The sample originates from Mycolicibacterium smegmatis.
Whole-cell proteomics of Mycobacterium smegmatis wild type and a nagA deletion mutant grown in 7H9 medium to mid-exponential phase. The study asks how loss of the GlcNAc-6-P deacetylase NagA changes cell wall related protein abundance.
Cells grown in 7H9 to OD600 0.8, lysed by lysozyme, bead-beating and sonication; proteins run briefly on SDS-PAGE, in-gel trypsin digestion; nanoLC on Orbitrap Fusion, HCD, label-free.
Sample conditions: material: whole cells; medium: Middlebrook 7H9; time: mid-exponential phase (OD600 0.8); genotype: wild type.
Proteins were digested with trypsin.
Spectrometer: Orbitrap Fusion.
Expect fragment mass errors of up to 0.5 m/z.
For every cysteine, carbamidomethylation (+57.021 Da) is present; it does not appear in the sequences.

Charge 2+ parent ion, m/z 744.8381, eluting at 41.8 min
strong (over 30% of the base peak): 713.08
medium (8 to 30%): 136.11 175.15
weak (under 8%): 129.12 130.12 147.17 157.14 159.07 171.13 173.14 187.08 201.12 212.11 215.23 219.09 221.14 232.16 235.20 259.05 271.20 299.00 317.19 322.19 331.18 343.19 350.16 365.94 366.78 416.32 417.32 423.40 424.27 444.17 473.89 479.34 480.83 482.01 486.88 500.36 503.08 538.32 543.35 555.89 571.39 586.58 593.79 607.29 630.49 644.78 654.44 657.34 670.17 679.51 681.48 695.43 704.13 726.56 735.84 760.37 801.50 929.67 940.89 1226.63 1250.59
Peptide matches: {"YGEEQFM[+15.9949]AWRR": "high"}
Chemical formula: C66H93N19O19S
Calculated monoisotopic mass: 1487.6616 Da
Mass error: +0.0 ppm
Share of listed intensity explained: 16%
From protein: 2,3-bisphosphoglycerate-dependent phosphoglycerate mutase (gpmA, A0QR00)
Organism: Mycolicibacterium smegmatis
Interpreted peaks: y_1 at 175.15, precursor-H2O 2+ at 735.84, b_2 at 221.14, b_4 at 479.34, b_5 at 607.29, b_3 at 350.16, Imm-W at 159.07, y_4-NH3 at 571.39, y_3-NH3 at 500.36, y_1-H2O at 157.14, y_9-H2O at 1250.59, a_3 at 322.19